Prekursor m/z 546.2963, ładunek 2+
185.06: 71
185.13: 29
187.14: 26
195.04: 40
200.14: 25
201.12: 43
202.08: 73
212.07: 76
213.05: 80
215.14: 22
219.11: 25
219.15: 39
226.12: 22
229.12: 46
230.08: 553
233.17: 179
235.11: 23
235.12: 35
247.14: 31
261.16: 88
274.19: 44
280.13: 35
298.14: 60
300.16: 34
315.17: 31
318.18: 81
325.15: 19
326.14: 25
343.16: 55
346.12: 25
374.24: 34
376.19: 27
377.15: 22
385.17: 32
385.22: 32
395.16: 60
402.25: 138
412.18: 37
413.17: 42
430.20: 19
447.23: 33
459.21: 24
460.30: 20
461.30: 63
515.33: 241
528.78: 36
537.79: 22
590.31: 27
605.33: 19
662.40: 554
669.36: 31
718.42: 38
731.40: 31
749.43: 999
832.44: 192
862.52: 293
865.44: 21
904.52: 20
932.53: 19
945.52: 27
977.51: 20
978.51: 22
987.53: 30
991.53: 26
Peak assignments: 274.19 y2 +VR | 402.25 y3 +Q | 515.33 y4 +I | 662.40 y5 +F | 749.43 y6 +S | 862.52 y7 +L | 230.08 b2 +DN | 343.16 b3 +L | 430.20 b4 +S | 385.22 y3-NH3 | 212.07 b2-H2O | 213.05 b2-NH3 | 325.15 b3-H2O | 326.14 b3-NH3 | 412.18 b4-H2O | 413.17 b4-NH3 | 202.08 a2 | 315.17 a3 | 201.12 internal LS | 233.17 internal FI-CO | 235.11 internal SF | 261.16 internal FI
Interpretation: DNLSFIQVR
Confidence in the match: near certain
Mods: none; Elemental formula: C48H78N14O15; Precursor error: +0.9 ppm; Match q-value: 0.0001; Protein: DNA-directed RNA polymerase III subunit RPC1 (RPO31, P04051); Location: 1179-1187; Order not shown by the fragments: D1-N2, V8-R9

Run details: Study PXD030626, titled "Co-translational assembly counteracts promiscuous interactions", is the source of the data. The sample analysed here came from Saccharomyces cerevisiae. The sample: material: affinity pull-down eluate. The protein sample was treated with trypsin for digestion. Recorded on Orbitrap Fusion Lumos. Fragments with a clear isotope pattern were recalculated as singly charged ions.